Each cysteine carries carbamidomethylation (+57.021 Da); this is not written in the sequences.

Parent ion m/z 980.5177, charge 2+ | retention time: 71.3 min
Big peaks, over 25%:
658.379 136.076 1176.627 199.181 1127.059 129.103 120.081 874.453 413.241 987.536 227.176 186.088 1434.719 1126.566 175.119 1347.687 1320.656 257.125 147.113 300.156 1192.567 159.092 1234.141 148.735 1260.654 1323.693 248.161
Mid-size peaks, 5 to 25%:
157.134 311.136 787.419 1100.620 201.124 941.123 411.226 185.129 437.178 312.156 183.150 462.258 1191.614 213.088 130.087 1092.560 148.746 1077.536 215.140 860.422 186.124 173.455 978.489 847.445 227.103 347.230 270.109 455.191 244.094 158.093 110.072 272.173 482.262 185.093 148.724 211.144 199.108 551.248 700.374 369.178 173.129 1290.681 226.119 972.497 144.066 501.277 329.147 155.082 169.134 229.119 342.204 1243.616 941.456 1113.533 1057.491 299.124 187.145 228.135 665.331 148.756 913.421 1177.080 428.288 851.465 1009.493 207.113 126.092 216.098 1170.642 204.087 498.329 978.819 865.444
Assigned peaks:
147.113  y1 +K
248.161  y2 +T
347.230  y3 +V
462.258  y4 +D
658.379  y6 +PV
787.419  y7 +E
874.453  y8 +S
987.536  y9 +L
1100.620  y10 +I
1260.654  y11 +C
1347.687  y12 +S
1434.719  y13 +S
227.176  b2 +LI
413.241  b4 +AD
860.422  b8
129.103  y1-H2O
130.087  y1-NH3
1243.616  y11-NH3
199.181  a2
300.156  int(IAD)
312.156  int(PVD)
411.226  int(PVDV)
Rank 1: LIADLSSCILSEPVDVTK
Estimated confidence: confident, 99%
Theoretical neutral mass: 1959.0234 Da
Backbone bonds with an ion: 14 of 17
Precursor neutral mass: 1959.021 Da
Residues the ladder does not order: A3-D4, P13-V14

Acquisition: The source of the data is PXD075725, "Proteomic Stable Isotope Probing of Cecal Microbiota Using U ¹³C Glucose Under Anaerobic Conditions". Recorded for this sample: organism: mouse cecal microbiota; treatment: 100% U-13C glucose labelling; medium: deoxygenated M9 medium with 0.3 g/L sodium thioglycolate; setting: anaerobic incubation. Protein digestion was performed with trypsin. Spectra were acquired by HCD fragmentation; the instrument was Orbitrap Fusion Lumos.